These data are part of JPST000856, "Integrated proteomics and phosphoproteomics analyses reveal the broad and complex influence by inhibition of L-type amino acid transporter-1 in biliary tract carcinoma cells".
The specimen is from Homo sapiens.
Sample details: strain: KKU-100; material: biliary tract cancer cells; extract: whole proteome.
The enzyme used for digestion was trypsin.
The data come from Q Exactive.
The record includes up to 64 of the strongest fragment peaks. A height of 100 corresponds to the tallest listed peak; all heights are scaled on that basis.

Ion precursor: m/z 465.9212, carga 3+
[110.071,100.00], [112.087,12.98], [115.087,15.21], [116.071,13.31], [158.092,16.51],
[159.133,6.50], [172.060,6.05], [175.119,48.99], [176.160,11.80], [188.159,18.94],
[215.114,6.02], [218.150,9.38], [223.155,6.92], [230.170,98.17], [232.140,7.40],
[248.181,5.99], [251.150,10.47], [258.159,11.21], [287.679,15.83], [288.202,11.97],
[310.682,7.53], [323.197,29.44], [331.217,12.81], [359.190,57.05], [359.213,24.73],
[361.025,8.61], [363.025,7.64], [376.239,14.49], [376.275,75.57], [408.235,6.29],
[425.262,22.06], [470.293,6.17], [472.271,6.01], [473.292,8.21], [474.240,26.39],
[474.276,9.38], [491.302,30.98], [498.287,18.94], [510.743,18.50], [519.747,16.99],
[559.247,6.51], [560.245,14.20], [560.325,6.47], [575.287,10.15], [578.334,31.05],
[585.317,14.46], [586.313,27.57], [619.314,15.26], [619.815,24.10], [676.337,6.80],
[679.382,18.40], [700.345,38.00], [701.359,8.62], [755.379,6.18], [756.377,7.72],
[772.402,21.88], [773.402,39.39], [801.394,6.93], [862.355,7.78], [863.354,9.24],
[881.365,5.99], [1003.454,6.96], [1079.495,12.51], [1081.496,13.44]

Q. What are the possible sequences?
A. [+229.1629]-ERSDTSDK[+229.1629] [99%]

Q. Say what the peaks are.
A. [(112.087, "Imm-R-NH3"), (230.170, "intact tag"), (258.159, "b2++"), (331.217, "a1"), (359.190, "b4++"), (359.213, "b1"), (376.275, "y1"), (473.292, "y2-H2O"), (474.276, "y2-NH3"), (491.302, "y2"), (498.287, "b2-NH3"), (510.743, "b7++"), (560.325, "y3-H2O"), (578.334, "y3"), (585.317, "b3-NH3"), (679.382, "y4"), (700.345, "b4-NH3"), (801.394, "b5-NH3"), (1003.454, "b7-NH3")]

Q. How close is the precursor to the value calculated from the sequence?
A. By calculation the m/z is 465.9208, which means an error of +0.8 ppm.